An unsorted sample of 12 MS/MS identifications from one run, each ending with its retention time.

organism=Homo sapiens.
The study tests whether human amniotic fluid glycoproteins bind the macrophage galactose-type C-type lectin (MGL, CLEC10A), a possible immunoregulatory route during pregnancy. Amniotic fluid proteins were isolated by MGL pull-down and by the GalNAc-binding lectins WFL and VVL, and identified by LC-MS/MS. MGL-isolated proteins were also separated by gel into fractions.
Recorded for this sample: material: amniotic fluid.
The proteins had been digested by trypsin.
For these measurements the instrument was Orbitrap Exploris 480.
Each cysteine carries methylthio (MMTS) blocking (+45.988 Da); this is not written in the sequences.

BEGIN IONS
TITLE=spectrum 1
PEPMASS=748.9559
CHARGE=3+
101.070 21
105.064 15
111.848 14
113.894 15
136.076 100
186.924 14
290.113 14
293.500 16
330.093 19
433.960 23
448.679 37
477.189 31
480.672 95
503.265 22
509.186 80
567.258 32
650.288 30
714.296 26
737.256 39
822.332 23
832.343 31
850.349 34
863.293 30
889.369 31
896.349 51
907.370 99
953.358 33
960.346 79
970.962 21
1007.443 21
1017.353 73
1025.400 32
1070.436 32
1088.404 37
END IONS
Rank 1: KEDSCQLGYSAGPCM(ox)GM(ox)TSR
Posterior probability: 99%
What each peak is:
ion	m/z
imm(Q)	101.070
imm(Y)	136.076
y8-CH4SO^2	448.679
y9-CH4SO^2	477.189
y8^2	480.672
y9^2	509.186
y5	567.258
y6	714.296
b6	737.256
b7-H2O	832.343
b7	850.349
y7	863.293
b8-H2O	889.369
y8-CH4SO	896.349
b8	907.370
y8	960.346
b9	1070.436
y10	1088.404
tR = 30.4 min

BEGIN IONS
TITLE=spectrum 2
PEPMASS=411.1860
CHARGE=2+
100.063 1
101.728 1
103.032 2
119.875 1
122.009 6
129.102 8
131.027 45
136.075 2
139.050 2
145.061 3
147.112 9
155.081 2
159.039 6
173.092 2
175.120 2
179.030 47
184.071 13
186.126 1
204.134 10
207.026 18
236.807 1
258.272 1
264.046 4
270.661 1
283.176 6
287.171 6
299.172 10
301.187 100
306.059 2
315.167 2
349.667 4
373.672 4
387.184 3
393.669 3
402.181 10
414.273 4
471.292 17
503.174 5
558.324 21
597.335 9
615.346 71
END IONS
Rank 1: GCGSGLPGK
Posterior probability: 99%
What each peak is:
ion	m/z
y1-H2O	129.102
int GS	145.061
y1	147.112
int PG	155.081
a2	179.030
y2	204.134
b2	207.026
b3	264.046
y6-H2O^2	270.661
y3-H2O	283.176
y7-H2O^2	299.172
y3	301.187
int GSGL	315.167
y8-H2O^2	373.672
parent-H2O^2	402.181
y4	414.273
y5	471.292
b6-H2O	503.174
y6	558.324
y7-H2O	597.335
y7	615.346
tR = 10.5 min

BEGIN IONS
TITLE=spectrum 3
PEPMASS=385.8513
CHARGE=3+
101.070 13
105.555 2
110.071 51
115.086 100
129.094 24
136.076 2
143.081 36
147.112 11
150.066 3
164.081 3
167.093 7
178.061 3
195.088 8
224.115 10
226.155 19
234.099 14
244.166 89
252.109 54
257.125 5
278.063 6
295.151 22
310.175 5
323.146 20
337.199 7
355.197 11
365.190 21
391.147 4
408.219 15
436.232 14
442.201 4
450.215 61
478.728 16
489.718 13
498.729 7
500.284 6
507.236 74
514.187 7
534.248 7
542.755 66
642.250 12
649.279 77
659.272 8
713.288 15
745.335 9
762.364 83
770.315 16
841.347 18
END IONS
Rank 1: AAGGHLCQQPK
Posterior probability: 99%
What each peak is:
ion	m/z
imm(Q)	101.070
imm(H)	110.071
a2	115.086
b2	143.081
y1	147.112
int GH-CO	167.093
int GH	195.088
y2-H2O	226.155
y2	244.166
int GGH	252.109
b4	257.125
int CQ	278.063
int AGGH	323.146
y3-NH3	355.197
int GGHL	365.190
int LCQ	391.147
y7^2	450.215
y8^2	478.728
y4	500.284
y9^2	507.236
y10^2	542.755
y5	649.279
y6-NH3	745.335
y6	762.364
tR = 6.7 min

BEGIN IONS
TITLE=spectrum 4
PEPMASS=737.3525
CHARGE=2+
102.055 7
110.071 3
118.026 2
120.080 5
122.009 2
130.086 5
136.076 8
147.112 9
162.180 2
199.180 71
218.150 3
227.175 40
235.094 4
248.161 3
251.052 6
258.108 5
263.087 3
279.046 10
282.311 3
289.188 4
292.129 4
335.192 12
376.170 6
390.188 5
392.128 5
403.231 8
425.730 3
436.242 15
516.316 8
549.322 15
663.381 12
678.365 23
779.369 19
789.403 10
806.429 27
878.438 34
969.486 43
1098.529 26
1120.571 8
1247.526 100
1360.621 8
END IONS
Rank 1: LLCEYQELTSTK
Posterior probability: 99%
What each peak is:
ion	m/z
imm(E)	102.055
y1-NH3	130.086
imm(Y)	136.076
y1	147.112
a2	199.180
b2	227.175
int LC-CO	235.094
y2	248.161
int CE-CO	251.052
int QE	258.108
int LC	263.087
int CE	279.046
int YQ	292.129
y3	335.192
b3	376.170
int LCE	392.128
y4	436.242
y5	549.322
y6	678.365
y7-NH3	789.403
y7	806.429
y8	969.486
y9	1098.529
y10	1247.526
y11	1360.621
Probable co-eluting peptide: LGEHNIDVLEGNEQFINAAK (3+), giving y2 218.150, y3 289.188, y4 403.231, y5 516.316, y6 663.381, b7 779.369, b8 878.438
tR = 46.9 min

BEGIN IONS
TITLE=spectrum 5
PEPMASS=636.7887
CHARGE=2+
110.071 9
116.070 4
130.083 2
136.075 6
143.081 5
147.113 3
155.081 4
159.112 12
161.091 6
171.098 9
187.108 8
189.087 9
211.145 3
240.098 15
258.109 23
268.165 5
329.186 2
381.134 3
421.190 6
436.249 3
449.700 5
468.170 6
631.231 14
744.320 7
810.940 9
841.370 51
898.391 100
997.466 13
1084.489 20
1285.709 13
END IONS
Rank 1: STSVGPLYSGCR
Posterior probability: 99%
What each peak is:
ion	m/z
imm(Y)	136.075
int GP	155.081
int SV-CO	159.112
a2	161.091
int SV	187.108
b2	189.087
int PL	211.145
b3-H2O	258.109
int GPL	268.165
y3	381.134
y7^2	421.190
y8^2	449.700
y4	468.170
y5	631.231
y6	744.320
y7	841.370
y8	898.391
y9	997.466
y10	1084.489
tR = 31.7 min

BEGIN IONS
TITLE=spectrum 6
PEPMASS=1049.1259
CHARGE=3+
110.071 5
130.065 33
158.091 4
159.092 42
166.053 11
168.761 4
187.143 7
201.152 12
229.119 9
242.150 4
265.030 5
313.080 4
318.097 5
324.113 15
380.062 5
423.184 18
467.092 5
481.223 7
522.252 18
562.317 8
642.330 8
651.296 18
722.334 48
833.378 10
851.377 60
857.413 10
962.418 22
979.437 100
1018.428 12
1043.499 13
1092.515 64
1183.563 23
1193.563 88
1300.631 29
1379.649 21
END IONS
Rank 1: VEIYHGGTWGTVCDDSWTIQEAEVVCR
Posterior probability: 99%
What each peak is:
ion	m/z
imm(H)	110.071
y1-NH3	158.091
imm(W)	159.092
b2	229.119
int IQ	242.150
int CD	265.030
y2	324.113
int CDD	380.062
y3	423.184
int CDDS	467.092
y8-H2O^2	481.223
y4	522.252
b5	642.330
y5	651.296
y6	722.334
y7-H2O	833.378
y7	851.377
b8	857.413
y8-NH3	962.418
y8	979.437
b18-H2O^2	1018.428
b9	1043.499
y9	1092.515
b11-H2O	1183.563
y10	1193.563
b12	1300.631
y11	1379.649
tR = 80.3 min

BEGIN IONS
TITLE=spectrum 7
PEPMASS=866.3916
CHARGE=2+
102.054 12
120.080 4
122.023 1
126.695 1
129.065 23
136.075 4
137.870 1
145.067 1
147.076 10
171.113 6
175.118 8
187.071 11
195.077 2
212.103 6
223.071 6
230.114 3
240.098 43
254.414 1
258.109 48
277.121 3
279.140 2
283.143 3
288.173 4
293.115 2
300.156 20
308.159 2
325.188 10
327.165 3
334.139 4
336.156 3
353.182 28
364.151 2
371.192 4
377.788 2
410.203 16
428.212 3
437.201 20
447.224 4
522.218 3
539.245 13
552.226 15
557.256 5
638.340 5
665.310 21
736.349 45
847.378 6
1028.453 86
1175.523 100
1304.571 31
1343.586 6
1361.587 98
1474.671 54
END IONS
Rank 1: EQLGEFYEALDCLR
Posterior probability: 99%
What each peak is:
ion	m/z
a1	102.054
imm(F)	120.080
imm(Y)	136.075
int LG	171.113
y1	175.118
int GE	187.071
a2	230.114
b2-H2O	240.098
b2	258.109
int EF	277.121
int YE	293.115
int LGE	300.156
int GEF	334.139
b3-H2O	353.182
int YEA	364.151
b3	371.192
b4-H2O	410.203
b4	428.212
y3	437.201
int LGEF	447.224
b5-H2O	539.245
y4	552.226
b5	557.256
y5	665.310
y6	736.349
y7-H2O	847.378
y8	1028.453
y9	1175.523
y10	1304.571
y11-H2O	1343.586
y11	1361.587
y12	1474.671
tR = 80.6 min

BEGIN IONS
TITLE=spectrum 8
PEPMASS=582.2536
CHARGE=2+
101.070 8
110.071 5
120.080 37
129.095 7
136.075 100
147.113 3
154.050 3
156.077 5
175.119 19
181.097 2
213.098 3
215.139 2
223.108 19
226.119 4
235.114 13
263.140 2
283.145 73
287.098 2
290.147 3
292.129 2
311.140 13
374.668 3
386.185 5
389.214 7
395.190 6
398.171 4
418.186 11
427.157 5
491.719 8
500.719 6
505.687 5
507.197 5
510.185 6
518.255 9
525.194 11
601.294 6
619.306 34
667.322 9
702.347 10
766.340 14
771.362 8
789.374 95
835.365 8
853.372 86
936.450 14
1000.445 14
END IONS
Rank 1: YFSM(ox)TEVDR
Posterior probability: 99%
What each peak is:
ion	m/z
imm(F)	120.080
imm(Y)	136.075
y1	175.119
a2	283.145
y2	290.147
b2	311.140
y6-H2O^2	374.668
y3	389.214
b3	398.171
y7-H2O^2	418.186
y8-H2O^2	491.719
y8^2	500.719
y4	518.255
y5-H2O	601.294
y5	619.306
y6-CH4SO	702.347
y6	766.340
y7-CH4SO	789.374
y7-H2O	835.365
y7	853.372
y8	1000.445
tR = 12.8 min

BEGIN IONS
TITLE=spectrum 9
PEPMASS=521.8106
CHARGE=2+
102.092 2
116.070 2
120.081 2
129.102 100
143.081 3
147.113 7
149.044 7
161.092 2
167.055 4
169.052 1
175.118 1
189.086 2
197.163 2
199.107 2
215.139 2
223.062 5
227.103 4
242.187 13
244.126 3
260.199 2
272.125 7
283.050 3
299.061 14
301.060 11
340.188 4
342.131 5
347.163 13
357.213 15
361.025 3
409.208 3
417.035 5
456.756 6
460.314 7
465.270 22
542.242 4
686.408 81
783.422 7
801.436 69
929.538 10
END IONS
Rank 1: LKDPELSLK
Posterior probability: 99%
What each peak is:
ion	m/z
y1-H2O	129.102
y1	147.113
int PE-CO	199.107
int PE	227.103
b2	242.187
y2	260.199
b3-NH3	340.188
int DPE	342.131
b3	357.213
y8-NH3^2	456.756
y4	460.314
y8^2	465.270
y6	686.408
b7	783.422
y7	801.436
y8	929.538
tR = 17.4 min

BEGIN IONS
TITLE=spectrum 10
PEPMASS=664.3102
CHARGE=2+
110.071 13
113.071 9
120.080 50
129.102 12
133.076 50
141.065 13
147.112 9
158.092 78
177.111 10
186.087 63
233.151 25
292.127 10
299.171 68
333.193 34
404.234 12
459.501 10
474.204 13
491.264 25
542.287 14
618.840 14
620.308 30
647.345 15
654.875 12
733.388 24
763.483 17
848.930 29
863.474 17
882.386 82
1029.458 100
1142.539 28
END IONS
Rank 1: NALFCLESAWK
Posterior probability: 99%
What each peak is:
ion	m/z
imm(F)	120.080
y1-H2O	129.102
y1	147.112
a2	158.092
b2	186.087
b3	299.171
y2	333.193
y3	404.234
y4	491.264
y5	620.308
y6	733.388
y7	882.386
y8	1029.458
y9	1142.539
tR = 70.6 min

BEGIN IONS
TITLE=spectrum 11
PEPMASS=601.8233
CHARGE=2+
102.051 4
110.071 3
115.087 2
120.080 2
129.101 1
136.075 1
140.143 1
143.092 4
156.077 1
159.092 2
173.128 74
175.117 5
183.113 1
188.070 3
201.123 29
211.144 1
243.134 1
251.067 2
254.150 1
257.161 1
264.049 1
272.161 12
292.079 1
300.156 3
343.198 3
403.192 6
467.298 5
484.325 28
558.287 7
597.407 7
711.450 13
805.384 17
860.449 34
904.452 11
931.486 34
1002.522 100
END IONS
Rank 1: TVAACNLPIVR
Posterior probability: 99%
What each peak is:
ion	m/z
a2	173.128
y1	175.117
b2-H2O	183.113
b2	201.123
int LP	211.144
b3-H2O	254.150
y2-NH3	257.161
int CN	264.049
b3	272.161
int AAC	292.079
b4	343.198
y4-NH3	467.298
y4	484.325
y5	597.407
y6	711.450
y7	860.449
y8	931.486
y9	1002.522
tR = 50.6 min

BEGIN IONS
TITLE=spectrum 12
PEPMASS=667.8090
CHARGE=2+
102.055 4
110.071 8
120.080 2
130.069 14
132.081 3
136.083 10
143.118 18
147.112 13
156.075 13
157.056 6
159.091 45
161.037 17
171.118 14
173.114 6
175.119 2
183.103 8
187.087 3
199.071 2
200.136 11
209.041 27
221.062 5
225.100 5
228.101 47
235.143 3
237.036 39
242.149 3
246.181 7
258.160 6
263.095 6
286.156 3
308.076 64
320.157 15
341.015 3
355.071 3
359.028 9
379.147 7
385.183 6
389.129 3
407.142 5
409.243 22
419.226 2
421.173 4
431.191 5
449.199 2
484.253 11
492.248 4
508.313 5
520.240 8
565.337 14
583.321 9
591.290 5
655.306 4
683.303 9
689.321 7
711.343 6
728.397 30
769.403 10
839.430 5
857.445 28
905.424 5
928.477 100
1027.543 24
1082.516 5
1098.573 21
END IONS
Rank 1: SCAVAEYGVYVK
Posterior probability: 99%
What each peak is:
ion	m/z
imm(E)	102.055
y1	147.112
a2	209.041
b2	237.036
int AVA	242.149
y2	246.181
b3	308.076
a4	379.147
b4-H2O	389.129
b4	407.142
y3	409.243
int GVYV	419.226
int AEYG	421.173
y4	508.313
y5	565.337
y6	728.397
y7-H2O	839.430
y7	857.445
y8	928.477
y9	1027.543
y10	1098.573
tR = 40.0 min